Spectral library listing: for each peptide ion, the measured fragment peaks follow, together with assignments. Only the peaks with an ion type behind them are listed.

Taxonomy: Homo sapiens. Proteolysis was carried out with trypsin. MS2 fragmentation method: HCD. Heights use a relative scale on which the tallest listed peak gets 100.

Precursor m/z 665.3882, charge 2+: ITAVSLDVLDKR
	1115.636 [2] y(10)
	1044.594 [2] y(9)
	945.533 [13] y(8)
	858.507 [3] y(7)
	745.418 [10] y(6)
	630.392 [16] y(5)
	613.367 [2] y(5)-NH3
	531.327 [3] y(4)
	514.297 [2] y(4)-NH3
	418.240 [3] y(3)
	415.218 [4] int(VSLD)
	401.212 [4] y(3)-NH3
	328.185 [3] int(LDV)
	316.149 [13] int(SLD)
	303.213 [100] y(2)
	286.183 [7] y(2)-NH3
	285.203 [3] y(2)-H2O
	272.159 [4] int(TAV)
	268.164 [51] b(3)-H2O
	258.143 [4] int(AVS)
	254.149 [1] int(TAV-H2O)
	244.128 [5] int(DK)
	240.133 [5] int(AVS-H2O)
	229.117 [4] int(LD)
	215.139 [16] b(2)
	201.123 [8] int(SL)
	197.128 [92] b(2)-H2O
	187.144 [29] a(2)
	187.107 [12] int(VS)
	183.112 [2] int(SL-H2O)
	175.118 [57] y(1)
	173.128 [14] int(SL-CO)
	173.092 [23] int(TA)
	171.112 [10] int(AV)
	159.113 [2] int(VS-CO)
	158.092 [6] y(1)-NH3
	157.108 [2] y(1)-H2O
	155.081 [6] int(TA-H2O)
	145.097 [14] int(TA-CO)
	143.117 [22] int(AV-CO)
	112.087 [3] imm(R-NH3)
Match confidence: 99%